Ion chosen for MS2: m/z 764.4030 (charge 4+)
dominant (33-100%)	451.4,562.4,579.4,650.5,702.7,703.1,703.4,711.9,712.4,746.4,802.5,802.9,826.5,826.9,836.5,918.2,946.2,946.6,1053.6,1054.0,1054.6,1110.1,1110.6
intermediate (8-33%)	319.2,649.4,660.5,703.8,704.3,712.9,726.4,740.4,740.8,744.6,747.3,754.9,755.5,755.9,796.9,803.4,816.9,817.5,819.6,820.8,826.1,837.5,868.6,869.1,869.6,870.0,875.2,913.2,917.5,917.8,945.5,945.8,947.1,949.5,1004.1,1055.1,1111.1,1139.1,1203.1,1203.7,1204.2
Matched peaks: y1 = 451.4; y2 = 579.4; y3 = 650.5; y5 = 836.5; y6 = 949.5; y13^2 = 816.9; y20^3 = 913.2; b3 = 319.2; b10^2 = 711.9; b16^2 = 1004.1; b17^2 = 1054.0; b18^2 = 1110.1; b20^2 = 1203.1; b19^2 or y16-H2O^2 = 1139.1; y5+i = 837.5
Candidate peptides:
- NGFIQSLK(+304.21)DDPSQSANVLGEAQK(+304.21) (prob. 99%)
Mods: an iTRAQ 8-plex tag on K8 and an iTRAQ 8-plex tag on K23
Elemental formula: C118[13C]14H216N36[15N]2O44
Calculated mass: 3053.6243 Da
Explained intensity: 31%
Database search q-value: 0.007
Protein: Immunoglobulin G-binding protein A (spa, P38507)
Position in protein: 62-84
Species: Staphylococcus aureus
Order not fixed by the main ion series: N1-F3, I4-D10, P11-N16, G19-E20

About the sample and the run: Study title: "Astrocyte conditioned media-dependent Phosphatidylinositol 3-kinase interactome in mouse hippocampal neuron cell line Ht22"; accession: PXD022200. Material from Mus musculus was analysed. The study asks which proteins bind neuronal PI3K in response to astrocyte-secreted signals. Sample details: strain: Ht22; material: cells; extract: PI3K p85 immunoprecipitate; mixed channels: astrocyte conditioned media x3, cell-free media x3, blocking-peptide negative control. Proteolysis was carried out with trypsin. Instrument used: Orbitrap Fusion. Fragmentation used: CID. The fragment scans are low resolution (about ±0.5 m/z).